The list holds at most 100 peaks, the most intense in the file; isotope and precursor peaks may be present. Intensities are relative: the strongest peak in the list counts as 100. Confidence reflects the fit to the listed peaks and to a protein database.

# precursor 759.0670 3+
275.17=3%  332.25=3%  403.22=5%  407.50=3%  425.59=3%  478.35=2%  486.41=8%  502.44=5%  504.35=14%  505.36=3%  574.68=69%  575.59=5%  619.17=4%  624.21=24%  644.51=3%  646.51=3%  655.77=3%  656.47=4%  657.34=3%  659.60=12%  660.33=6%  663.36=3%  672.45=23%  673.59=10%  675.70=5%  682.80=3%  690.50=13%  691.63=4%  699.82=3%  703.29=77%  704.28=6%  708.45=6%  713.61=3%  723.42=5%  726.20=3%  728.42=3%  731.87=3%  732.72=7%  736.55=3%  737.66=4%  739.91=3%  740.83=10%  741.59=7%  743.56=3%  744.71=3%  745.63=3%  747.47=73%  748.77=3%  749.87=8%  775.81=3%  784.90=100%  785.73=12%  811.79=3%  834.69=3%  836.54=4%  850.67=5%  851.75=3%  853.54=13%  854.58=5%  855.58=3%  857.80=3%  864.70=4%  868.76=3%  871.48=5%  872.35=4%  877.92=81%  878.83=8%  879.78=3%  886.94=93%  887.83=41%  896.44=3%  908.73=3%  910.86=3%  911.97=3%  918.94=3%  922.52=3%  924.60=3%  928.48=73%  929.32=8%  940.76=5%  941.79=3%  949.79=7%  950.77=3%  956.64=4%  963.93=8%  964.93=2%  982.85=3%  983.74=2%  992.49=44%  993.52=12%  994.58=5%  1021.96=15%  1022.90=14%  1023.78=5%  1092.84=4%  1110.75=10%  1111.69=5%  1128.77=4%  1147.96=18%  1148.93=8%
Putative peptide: EYGATWYSAVPTVHQILLAR
Estimated confidence: 99%
Mods: none; Calculated monoisotopic mass: 2274.1797 Da; Precursor mass error: -0.2 ppm; Share of listed intensity explained: 45%; Stretches of unproven order: E1-Y2, P11-V13, H14-R20
Assigned peaks: 504.35 (b5-H2O) | 505.36 (b5-H2O isotope) | 574.68 (y10(2+)) | 624.21 (y11(2+)) | 659.60 (y12(2+)) | 703.29 (y13(2+)) | 784.90 (y14(2+)) | 850.67 (y7) | 851.75 (y7 isotope) | 871.48 (b7) | 877.92 (y15(2+)) | 928.48 (y16(2+)) | 963.93 (y17(2+)) | 992.49 (y18(2+))

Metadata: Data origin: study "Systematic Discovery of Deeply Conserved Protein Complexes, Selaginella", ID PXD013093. The material is from Selaginella moellendorffii. Sample details: run type: fraction series; material: green tissue; extract: native protein extract, size exclusion chromatography; fraction: SEC fraction 23. Protease: trypsin. What were the spectra measured on? Orbitrap Fusion Lumos. Expect fragment mass errors of up to 0.5 m/z.